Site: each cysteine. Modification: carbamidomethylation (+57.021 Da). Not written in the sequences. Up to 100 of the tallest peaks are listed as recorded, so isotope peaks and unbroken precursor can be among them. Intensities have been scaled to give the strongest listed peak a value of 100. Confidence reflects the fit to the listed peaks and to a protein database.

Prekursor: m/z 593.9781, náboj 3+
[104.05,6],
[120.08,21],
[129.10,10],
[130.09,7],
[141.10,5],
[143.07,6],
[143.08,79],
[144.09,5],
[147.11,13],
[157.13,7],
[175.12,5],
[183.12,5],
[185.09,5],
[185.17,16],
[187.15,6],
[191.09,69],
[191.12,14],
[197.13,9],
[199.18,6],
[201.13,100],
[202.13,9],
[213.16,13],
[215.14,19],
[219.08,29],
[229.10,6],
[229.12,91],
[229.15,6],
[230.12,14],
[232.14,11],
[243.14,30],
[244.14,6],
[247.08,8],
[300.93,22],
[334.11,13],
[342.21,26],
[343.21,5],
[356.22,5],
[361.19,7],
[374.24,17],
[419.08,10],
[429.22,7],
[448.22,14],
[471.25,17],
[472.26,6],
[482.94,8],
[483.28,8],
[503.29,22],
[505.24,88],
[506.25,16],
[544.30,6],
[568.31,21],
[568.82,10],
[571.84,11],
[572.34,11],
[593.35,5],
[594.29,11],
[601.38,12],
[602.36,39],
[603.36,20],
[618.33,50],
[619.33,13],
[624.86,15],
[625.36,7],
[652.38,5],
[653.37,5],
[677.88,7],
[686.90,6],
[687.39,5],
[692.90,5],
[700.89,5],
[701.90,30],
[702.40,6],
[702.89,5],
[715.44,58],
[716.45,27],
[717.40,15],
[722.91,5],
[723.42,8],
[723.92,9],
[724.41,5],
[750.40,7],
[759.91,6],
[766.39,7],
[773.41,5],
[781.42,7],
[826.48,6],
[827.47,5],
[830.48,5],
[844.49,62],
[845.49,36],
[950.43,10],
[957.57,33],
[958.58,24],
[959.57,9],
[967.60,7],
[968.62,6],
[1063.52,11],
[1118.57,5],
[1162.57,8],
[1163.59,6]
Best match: no peptide assigned
Measured neutral mass: 1778.912 Da

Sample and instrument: Conditions of this sample: material: bacterial cells; medium: meat simulation medium; time: exponential growth phase. Cleaved with trypsin. The instrument in this experiment was Q Exactive HF-X; ions were fragmented by HCD.